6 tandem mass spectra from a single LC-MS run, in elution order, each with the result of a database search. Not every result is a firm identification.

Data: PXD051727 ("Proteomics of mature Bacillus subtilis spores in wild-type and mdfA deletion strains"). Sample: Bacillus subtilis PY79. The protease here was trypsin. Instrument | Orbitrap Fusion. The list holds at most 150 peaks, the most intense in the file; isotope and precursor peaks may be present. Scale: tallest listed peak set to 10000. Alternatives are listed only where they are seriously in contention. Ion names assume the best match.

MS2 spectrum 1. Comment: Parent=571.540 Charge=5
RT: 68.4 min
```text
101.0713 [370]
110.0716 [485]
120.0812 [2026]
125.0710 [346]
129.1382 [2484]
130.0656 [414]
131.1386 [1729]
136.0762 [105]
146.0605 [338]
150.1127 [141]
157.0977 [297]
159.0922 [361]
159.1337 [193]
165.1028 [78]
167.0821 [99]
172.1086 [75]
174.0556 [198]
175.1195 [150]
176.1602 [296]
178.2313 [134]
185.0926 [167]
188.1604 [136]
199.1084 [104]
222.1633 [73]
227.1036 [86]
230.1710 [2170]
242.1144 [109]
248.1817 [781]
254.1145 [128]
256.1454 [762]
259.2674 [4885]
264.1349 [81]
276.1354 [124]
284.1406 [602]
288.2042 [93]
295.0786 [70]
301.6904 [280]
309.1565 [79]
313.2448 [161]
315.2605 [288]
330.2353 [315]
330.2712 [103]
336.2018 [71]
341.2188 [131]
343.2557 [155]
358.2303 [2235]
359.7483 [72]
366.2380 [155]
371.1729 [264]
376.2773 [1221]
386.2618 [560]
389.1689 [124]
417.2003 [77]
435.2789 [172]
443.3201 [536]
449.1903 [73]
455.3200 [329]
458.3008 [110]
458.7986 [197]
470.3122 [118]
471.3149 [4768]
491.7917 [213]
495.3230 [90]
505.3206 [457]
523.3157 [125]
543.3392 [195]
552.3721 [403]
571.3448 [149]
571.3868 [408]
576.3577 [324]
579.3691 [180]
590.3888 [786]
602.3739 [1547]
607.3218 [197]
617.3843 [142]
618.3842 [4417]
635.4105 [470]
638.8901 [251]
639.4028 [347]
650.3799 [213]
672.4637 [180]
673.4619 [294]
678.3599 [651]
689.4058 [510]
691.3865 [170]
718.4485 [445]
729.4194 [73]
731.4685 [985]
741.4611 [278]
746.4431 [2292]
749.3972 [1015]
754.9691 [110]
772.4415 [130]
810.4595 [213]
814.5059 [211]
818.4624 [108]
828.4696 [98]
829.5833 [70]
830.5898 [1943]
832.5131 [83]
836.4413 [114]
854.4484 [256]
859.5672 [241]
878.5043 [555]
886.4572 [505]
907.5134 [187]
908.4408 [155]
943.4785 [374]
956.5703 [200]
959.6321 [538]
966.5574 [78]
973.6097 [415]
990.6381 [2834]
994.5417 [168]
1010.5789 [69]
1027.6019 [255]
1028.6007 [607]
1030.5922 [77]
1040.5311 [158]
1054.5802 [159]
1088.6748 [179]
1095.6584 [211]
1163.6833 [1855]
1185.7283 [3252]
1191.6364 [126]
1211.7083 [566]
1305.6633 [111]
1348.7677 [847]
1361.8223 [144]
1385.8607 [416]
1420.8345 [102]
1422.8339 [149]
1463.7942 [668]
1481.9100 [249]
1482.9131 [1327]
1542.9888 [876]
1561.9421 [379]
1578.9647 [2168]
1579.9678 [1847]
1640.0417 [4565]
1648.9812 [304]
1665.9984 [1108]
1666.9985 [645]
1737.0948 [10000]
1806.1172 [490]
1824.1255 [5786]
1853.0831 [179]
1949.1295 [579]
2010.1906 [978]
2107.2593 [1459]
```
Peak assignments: 376.2773: y1, 830.5898: y3, 959.6321: y4, 1088.6748: y5, 1185.7283: y6, 1542.9888: y7, 1640.0417: y8, 1737.0948: y9, 1824.1255: y10, 2010.1906: y11, 2107.2593: y12, 358.2303: b1, 471.3149: b2, 618.3842: b3, 746.4431: b4, 1806.1172: y10-H2O, 729.4194: b4-NH3, 330.2353: a1, 443.3201: a2, 590.3888: a3, 718.4485: a4, 571.3448: prec^5, 157.0977: internal-SP-CO, 167.0821: internal-SP-H2O, 185.0926: internal-SP, 199.1084: internal-PE-CO, 227.1036: internal-PE, 256.1454: internal-PW-CO, 276.1354: internal-FQ, 284.1406: internal-PW, 371.1729: internal-PWS, 455.3200: internal-PK(+229.16), 552.3721: internal-PPK(+229.16), 639.4028: internal-SPPK(+229.16), 810.4595: internal-PK(+229.16)PEE, 907.5134: internal-PPK(+229.16)PEE, 101.0713: immonium Q, 120.0812: immonium F, 159.0922: immonium W, 230.1710: whole tag, 129.1382: reporter ion, 131.1386: reporter ion
Proposed peptides:
1) (+229.16)-QLFQPWSPPK(+229.16)PEEPK(+229.16)K(+229.16) with an M+1 precursor (99%)
Modified residues: a TMT 6/10/11-plex tag on the N-terminus, a TMT 6/10/11-plex tag on K10, a TMT 6/10/11-plex tag on K15 and a TMT 6/10/11-plex tag on K16; Formula: C124[13C]16H218N26[15N]4O32; Explained intensity: 58%; Protein's organism: Bacillus subtilis

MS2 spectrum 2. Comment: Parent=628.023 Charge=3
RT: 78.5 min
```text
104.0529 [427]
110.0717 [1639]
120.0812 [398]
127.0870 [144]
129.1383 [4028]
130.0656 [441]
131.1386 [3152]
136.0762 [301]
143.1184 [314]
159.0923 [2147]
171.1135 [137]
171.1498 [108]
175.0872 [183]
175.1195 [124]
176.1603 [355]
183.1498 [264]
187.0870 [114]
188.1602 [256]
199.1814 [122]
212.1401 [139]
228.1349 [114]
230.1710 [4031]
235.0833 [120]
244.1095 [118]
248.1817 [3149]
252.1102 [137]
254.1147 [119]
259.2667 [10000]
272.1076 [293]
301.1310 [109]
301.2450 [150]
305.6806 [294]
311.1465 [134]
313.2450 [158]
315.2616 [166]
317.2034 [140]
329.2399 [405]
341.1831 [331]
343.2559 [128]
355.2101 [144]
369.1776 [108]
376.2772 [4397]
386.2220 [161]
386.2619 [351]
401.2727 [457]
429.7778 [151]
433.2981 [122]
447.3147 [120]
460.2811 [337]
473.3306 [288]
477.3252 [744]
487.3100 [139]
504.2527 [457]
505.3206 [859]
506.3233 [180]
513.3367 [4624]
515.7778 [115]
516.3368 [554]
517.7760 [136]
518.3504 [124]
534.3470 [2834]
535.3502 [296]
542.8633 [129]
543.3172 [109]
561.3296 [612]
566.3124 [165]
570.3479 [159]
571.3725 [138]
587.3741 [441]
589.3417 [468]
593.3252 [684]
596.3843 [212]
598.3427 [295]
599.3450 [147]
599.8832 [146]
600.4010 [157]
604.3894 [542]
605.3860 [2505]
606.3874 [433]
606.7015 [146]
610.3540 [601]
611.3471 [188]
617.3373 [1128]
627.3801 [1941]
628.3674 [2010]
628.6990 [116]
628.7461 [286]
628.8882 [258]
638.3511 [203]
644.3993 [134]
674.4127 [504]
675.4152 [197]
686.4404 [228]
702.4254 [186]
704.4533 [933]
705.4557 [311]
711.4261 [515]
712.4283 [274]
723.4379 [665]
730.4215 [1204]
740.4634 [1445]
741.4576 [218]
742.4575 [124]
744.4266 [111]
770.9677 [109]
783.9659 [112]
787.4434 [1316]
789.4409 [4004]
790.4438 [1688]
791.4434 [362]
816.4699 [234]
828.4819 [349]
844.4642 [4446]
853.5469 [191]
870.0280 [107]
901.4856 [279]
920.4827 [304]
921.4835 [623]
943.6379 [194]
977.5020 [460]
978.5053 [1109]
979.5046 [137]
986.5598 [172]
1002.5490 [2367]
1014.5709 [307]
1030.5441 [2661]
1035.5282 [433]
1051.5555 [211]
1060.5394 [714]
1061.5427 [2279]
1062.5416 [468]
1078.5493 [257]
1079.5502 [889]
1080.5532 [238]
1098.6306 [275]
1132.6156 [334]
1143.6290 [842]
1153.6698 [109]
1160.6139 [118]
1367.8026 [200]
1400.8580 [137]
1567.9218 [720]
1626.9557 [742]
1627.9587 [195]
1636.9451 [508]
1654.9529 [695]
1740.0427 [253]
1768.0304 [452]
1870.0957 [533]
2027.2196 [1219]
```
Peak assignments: 376.2772: y1, 477.3252: y2, 534.3470: y3, 605.3860: y4, 704.4533: y5, 329.2399: b1, 460.2811: b2, 561.3296: b3, 674.4127: b4, 789.4409: b5, 920.4827: b6, 977.5020: b7, 1078.5493: b8, 516.3368: y3-H2O, 587.3741: y4-H2O, 686.4404: y5-H2O, 543.3172: b3-H2O, 1060.5394: b8-H2O, 301.2450: a1, 228.1349: internal-VAG, 104.0529: immonium M, 230.1710: whole tag, 129.1383: reporter ion, 131.1386: reporter ion, 535.3502: y3 isotope, 606.3874: y4 isotope, 675.4152: b4 isotope, 705.4557: y5 isotope, 790.4438: b5 isotope, 791.4434: b5 2nd isotope, 921.4835: b6 isotope, 978.5053: b7 isotope, 979.5046: b7 2nd isotope, 1061.5427: b8-H2O isotope, 1062.5416: b8-H2O 2nd isotope, 1079.5502: b8 isotope, 1080.5532: b8 2nd isotope
Proposed peptides:
1) (+229.16)-VMTLDMGTVVAGTK(+229.16) with an M+1 precursor (99%)
Modified residues: a TMT 6/10/11-plex tag on the N-terminus and a TMT 6/10/11-plex tag on K14; Formula: C76[13C]8H147N17[15N]2O24S2; Explained intensity: 38%; Protein's organism: Bacillus subtilis

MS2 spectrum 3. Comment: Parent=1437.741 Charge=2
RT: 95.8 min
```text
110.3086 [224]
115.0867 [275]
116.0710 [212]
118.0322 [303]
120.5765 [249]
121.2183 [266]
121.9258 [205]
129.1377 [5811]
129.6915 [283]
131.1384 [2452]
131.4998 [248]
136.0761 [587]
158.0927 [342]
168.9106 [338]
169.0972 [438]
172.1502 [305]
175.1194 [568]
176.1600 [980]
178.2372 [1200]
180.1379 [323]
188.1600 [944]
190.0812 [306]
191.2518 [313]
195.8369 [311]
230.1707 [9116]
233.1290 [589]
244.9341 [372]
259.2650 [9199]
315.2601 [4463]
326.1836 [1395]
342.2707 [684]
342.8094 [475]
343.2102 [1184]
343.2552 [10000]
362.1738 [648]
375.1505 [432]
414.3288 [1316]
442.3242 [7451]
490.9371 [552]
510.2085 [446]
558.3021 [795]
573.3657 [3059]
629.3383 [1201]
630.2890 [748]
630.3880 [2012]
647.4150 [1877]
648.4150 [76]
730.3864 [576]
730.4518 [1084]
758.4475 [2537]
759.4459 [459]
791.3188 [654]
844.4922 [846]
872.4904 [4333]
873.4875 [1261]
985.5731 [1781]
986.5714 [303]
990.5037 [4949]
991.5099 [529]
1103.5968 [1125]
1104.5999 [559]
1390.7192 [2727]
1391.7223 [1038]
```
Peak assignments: 175.1194: y1, 343.2102: y3, 558.3021: y6, 629.3383: y7, 730.3864: y8, 990.5037: y10, 1103.5968: y11, 1390.7192: y13, 343.2552: b1, 442.3242: b2, 573.3657: b3, 630.3880: b4, 758.4475: b5, 872.4904: b6, 985.5731: b7, 158.0927: y1-NH3, 326.1836: y3-NH3, 315.2601: a1, 414.3288: a2, 730.4518: a5, 844.4922: a6, 169.0972: internal-PA, 362.1738: internal-PYT, 136.0761: immonium Y, 230.1707: whole tag, 129.1377: reporter ion, 131.1384: reporter ion, 759.4459: b5 isotope, 873.4875: b6 isotope, 986.5714: b7 isotope, 991.5099: y10 isotope, 1104.5999: y11 isotope, 1391.7223: y13 isotope
Proposed peptides:
1) (+229.16)-IVMGQNLYGYDWTLPYTAGGTPAR with an M+1 precursor (90%)
Modified residues: a TMT 6/10/11-plex tag on the N-terminus; Formula: C129[13C]4H198N31[15N]O37S; Explained intensity: 77%

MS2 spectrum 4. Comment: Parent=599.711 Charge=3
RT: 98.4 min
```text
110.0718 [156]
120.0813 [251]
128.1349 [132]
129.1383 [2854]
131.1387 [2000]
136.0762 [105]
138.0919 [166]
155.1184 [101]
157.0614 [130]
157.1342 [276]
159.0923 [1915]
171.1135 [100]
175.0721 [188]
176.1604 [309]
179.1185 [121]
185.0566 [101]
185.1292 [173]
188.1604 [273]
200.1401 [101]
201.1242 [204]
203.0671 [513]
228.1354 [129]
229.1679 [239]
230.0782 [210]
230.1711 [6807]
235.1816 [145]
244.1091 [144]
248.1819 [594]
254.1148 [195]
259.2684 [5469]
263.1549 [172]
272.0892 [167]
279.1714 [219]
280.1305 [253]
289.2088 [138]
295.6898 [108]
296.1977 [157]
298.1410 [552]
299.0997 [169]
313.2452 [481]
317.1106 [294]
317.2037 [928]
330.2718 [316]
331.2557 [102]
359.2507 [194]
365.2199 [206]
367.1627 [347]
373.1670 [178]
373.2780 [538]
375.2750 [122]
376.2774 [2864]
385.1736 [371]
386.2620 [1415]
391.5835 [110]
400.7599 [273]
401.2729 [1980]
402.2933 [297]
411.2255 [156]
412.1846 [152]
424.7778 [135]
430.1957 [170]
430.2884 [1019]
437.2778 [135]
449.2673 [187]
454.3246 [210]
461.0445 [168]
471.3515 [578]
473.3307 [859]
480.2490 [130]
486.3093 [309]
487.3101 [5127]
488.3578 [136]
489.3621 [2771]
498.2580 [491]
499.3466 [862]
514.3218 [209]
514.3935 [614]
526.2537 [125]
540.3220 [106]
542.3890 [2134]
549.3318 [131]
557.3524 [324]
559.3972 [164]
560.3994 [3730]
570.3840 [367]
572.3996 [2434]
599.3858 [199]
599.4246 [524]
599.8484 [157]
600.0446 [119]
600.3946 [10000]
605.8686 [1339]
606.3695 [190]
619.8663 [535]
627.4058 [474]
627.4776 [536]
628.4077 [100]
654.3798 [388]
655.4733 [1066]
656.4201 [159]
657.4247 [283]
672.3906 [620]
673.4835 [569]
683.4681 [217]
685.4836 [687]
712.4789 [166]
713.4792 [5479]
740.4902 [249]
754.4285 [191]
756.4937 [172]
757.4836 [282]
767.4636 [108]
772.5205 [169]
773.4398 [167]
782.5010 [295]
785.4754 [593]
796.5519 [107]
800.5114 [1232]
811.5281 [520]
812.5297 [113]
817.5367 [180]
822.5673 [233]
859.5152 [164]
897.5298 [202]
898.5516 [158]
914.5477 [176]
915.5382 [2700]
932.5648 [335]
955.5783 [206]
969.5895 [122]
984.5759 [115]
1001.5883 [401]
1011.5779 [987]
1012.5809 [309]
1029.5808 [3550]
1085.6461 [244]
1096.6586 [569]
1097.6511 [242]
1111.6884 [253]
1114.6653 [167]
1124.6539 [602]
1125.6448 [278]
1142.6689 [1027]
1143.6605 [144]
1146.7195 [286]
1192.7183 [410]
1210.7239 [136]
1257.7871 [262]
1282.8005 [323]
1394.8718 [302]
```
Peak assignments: no assignments
Proposed peptides: none found

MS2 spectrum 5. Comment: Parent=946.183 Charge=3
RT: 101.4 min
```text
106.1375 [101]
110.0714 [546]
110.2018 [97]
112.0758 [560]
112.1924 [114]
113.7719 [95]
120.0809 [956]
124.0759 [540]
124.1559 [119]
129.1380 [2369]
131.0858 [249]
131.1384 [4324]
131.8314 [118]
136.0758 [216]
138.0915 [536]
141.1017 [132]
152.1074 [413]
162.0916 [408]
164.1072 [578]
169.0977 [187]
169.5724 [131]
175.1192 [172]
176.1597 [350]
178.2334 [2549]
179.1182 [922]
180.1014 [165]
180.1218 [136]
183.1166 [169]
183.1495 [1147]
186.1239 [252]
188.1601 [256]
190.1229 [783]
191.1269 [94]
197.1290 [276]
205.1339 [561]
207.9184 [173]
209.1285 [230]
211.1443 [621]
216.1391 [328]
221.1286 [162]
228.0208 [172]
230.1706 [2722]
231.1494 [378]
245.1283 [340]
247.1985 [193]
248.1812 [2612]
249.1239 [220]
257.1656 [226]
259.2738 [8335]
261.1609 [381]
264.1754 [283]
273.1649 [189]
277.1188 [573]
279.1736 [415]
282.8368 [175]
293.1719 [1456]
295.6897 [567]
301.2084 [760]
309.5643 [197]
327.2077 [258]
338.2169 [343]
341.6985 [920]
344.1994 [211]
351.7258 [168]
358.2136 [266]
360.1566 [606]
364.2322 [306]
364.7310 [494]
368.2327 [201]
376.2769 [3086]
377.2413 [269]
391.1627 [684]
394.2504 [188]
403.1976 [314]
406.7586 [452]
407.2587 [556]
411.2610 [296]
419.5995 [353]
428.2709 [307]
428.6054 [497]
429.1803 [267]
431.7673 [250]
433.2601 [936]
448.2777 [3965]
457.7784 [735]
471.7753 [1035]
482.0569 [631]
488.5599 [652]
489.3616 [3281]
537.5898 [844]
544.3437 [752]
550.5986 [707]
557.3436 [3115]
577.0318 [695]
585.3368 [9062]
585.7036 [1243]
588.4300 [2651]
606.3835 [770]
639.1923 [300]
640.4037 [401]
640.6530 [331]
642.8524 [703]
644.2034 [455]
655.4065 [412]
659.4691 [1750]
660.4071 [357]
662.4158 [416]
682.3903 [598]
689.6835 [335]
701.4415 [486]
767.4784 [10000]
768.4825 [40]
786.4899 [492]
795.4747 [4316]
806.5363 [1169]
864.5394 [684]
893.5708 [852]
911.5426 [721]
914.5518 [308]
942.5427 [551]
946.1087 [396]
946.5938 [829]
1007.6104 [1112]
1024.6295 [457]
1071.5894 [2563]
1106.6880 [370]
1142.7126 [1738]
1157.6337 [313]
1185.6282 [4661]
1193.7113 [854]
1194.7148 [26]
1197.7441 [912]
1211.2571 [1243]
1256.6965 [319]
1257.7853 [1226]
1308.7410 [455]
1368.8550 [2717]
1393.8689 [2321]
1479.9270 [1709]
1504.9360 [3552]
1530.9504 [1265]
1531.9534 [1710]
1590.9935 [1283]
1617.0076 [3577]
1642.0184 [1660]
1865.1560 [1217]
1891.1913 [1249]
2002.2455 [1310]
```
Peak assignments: 376.2769: y1, 489.3616: y2, 588.4300: y3, 659.4691: y4, 806.5363: y5, 893.5708: y6, 1007.6104: y7, 1106.6880: y8, 1193.7113: y9, 1308.7410: y10, 301.2084: b1, 448.2777: b2, 585.3368: b3, 293.1719: b3^2, 682.3903: b4, 341.6985: b4^2, 795.4747: b5, 942.5427: b6, 471.7753: b6^2, 1071.5894: b7, 1185.6282: b8, 642.8524: b9^2, 557.3436: a3, 767.4784: a5, 914.5518: a6, 1157.6337: a8, 344.1994: internal-VPF, 358.2136: internal-PIF, 360.1566: internal-PFN(+0.98), 391.1627: internal-FEN, 110.0714: immonium H, 120.0809: immonium F, 230.1706: whole tag, 129.1380: reporter ion, 131.1384: reporter ion, 768.4825: a5 isotope, 1194.7148: y9 isotope
Proposed peptides:
1) (+229.16)-AFHPIFENVPFN(+0.98)SVNSFAVLK(+229.16) (90%)
Modified residues: a TMT 6/10/11-plex tag on the N-terminus, deamidation on N12 and a TMT 6/10/11-plex tag on K21; Formula: C130[13C]8H204N28[15N]2O34; Explained intensity: 48%; Protein's organism: Bacillus subtilis

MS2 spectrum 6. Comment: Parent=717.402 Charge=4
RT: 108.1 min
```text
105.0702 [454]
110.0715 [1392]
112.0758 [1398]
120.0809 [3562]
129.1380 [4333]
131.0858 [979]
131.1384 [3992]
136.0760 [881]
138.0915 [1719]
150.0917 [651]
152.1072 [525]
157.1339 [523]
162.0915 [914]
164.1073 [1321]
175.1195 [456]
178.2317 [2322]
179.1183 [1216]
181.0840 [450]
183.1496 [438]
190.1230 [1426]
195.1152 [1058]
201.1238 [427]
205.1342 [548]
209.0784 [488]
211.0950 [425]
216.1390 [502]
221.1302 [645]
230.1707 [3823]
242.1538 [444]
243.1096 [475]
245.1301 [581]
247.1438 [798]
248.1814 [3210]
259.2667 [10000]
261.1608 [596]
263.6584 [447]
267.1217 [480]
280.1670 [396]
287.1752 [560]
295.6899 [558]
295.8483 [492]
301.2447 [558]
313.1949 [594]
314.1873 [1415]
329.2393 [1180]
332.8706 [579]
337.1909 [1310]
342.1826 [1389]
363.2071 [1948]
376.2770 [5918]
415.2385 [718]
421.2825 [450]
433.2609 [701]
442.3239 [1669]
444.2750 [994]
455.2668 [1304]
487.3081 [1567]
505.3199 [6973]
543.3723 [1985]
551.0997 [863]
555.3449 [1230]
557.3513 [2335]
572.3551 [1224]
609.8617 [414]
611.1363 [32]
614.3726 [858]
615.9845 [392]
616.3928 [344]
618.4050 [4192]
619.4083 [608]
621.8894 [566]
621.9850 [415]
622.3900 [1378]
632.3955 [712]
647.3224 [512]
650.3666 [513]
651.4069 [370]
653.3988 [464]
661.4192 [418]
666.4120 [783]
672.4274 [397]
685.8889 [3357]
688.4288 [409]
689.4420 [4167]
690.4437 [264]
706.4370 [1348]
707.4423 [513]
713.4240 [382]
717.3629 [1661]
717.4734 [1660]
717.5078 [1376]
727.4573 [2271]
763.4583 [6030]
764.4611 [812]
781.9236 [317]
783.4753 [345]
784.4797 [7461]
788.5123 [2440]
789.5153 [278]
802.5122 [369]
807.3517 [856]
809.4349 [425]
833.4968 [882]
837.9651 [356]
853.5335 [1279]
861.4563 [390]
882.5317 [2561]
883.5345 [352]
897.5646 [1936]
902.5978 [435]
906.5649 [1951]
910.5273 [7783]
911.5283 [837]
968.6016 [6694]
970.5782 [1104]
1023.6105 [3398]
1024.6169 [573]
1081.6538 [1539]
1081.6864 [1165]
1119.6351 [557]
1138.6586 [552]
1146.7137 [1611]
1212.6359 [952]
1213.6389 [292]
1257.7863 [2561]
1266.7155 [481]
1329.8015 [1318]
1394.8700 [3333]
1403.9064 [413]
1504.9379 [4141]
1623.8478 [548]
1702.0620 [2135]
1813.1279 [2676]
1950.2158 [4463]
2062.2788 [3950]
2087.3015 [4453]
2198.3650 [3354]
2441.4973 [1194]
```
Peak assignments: 376.2770: y1, 505.3199: y2, 618.4050: y3, 689.4420: y4, 788.5123: y5, 621.8894: y9^2, 1212.6359: y19^2, 329.2393: b1, 442.3239: b2, 543.3723: b3, 706.4370: b4, 763.4583: b5, 910.5273: b6, 1023.6105: b7, 487.3081: y2-H2O, 688.4288: b4-H2O, 301.2447: a1, 882.5317: a6, 342.1826: internal-PPF, 455.2668: internal-PPFI, 120.0809: immonium F, 136.0760: immonium Y, 230.1707: whole tag, 129.1380: reporter ion, 131.1384: reporter ion, 619.4083: y3 isotope, 622.3900: y9^2 isotope, 690.4437: y4 isotope, 707.4423: b4 isotope, 764.4611: b5 isotope, 789.5153: y5 isotope, 883.5345: a6 isotope, 911.5283: b6 isotope, 1024.6169: b7 isotope
Proposed peptides:
1) (+229.16)-VLTYGFIN(+0.98)QQNDPPFIVAIEK(+229.16) with an M+1 precursor (35%)
2) (+229.16)-VLTYGFINQQN(+0.98)DPPFIVAIEK(+229.16) with an M+1 precursor (25%)
3) (+229.16)-VLTYGFINQ(+0.98)QNDPPFIVAIEK(+229.16) with an M+1 precursor (15%)
4) (+229.16)-VLTYGFINQQ(+0.98)NDPPFIVAIEK(+229.16) with an M+1 precursor (5%)